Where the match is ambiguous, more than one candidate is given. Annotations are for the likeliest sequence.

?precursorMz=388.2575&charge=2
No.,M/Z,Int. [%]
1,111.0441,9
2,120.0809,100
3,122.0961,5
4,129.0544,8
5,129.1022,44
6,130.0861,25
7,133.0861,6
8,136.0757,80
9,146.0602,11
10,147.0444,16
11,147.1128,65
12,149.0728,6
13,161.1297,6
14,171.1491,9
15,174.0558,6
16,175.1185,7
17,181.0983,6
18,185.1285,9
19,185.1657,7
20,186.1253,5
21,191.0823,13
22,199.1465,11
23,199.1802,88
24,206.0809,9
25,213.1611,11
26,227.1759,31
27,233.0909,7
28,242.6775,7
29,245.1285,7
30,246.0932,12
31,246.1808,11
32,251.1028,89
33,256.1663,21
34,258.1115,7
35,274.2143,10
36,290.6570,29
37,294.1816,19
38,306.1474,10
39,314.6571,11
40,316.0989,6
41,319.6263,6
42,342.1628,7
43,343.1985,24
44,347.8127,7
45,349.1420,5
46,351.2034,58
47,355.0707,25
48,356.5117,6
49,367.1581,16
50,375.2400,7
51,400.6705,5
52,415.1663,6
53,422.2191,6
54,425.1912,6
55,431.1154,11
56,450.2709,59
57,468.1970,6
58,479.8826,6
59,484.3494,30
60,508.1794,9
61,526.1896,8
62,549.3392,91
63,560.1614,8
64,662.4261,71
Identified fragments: 147.11 is y1, 294.18 is y2, 351.20 is y3, 450.27 is y4, 549.34 is y5, 662.43 is y6, 227.18 is b2, 129.10 is y1-18, 130.09 is y1-17, 199.18 is a2, 171.15 is internal VV-28, 185.17 is internal LV-28, 199.15 is internal VV, 213.16 is internal LV, 256.17 is internal VVG, 120.08 is immonium F
Sequences that fit:
1. ILVVGFK | secure
Chemical formula: C39H66N8O8
Calculated mass: 774.5004 Da
Matched intensity: 54%
Backbone bonds with an ion: 6 of 6
Organism: Homo sapiens
Neutral mass: 774.500 Da
Termini: one end was not made by the enzyme

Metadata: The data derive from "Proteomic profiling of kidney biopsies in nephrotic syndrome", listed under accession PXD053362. The material is from Homo sapiens. Recorded for this sample: material: laser-microdissected kidney biopsy tissue (FFPE); clinical group: idiopathic nephrotic syndrome. The proteins had been digested by trypsin. Fragmentation: HCD; instrument: Orbitrap Exploris 480.